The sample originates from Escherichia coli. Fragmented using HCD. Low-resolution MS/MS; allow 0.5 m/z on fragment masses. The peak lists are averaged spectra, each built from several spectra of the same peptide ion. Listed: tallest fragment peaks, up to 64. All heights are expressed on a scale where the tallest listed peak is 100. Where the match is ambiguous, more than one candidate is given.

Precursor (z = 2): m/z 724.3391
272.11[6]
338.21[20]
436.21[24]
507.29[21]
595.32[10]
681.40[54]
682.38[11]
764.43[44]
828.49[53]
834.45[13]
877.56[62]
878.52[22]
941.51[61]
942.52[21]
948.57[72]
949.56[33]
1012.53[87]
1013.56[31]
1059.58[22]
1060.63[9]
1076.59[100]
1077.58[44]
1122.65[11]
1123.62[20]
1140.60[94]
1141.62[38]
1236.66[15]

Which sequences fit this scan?
FC[Carbamidomethyl]QALM[Oxidation]TELYR
Certainty: 99%

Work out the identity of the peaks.
338.21 y2, 681.40 y5, 828.49 y6, 941.51 y7, 1012.53 y8, 1140.60 y9, 436.21 b3, 507.29 b4, 1122.65 y9-H2O, 1123.62 y9-NH3, 682.38 y5 iso1, 942.52 y7 iso1, 1013.56 y8 iso1, 1141.62 y9 iso1

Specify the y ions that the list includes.
y2, y5, y6, y7, y8 and y9.

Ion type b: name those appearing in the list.
b3 and b4.

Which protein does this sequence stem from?
NADP-specific glutamate dehydrogenase (gdhA, P00370), residues 146 to 156.

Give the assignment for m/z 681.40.
The peak at m/z 681.40 belongs to y5, i.e. the last 5 residues (TELYR), charge 1+.